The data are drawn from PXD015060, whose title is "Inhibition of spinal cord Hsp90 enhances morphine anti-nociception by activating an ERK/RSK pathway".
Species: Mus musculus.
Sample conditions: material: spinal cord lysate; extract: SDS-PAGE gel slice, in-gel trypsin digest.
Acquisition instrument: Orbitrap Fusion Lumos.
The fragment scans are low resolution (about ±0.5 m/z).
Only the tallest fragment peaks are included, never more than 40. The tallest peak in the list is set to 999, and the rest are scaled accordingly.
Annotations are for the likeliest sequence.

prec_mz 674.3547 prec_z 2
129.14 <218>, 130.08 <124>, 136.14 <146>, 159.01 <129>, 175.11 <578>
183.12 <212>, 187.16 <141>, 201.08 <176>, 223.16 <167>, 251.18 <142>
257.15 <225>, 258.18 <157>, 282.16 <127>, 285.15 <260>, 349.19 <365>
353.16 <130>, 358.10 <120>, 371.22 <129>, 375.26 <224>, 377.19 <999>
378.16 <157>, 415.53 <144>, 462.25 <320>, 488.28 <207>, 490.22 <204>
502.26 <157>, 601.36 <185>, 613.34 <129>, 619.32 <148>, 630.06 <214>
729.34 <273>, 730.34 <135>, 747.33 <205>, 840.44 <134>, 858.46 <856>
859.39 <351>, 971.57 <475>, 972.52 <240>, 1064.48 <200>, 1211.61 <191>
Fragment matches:
y1	175.11
b2-NH3	223.16
a3	349.19
y3-NH3	358.10
y3	375.26
b3	377.19
b3 M+1	378.16
a4	462.25
y4	488.28
b4	490.22
y5	601.36
b5	619.32
y6 or b6-H2O	729.34
b6	747.33
y7-H2O	840.44
y7	858.46
y7 M+1	859.39
y8	971.57
y8 M+1	972.52
Peptide: (-nh3)-QQHIEQLLAER
Reliability: 99%
Competing matches: none found
Calculated mass: 1346.6943 Da
Explained intensity: 64%
Bonds covered: 7 of 10
Order not fixed by the main ion series: Q1-H3, A9-E10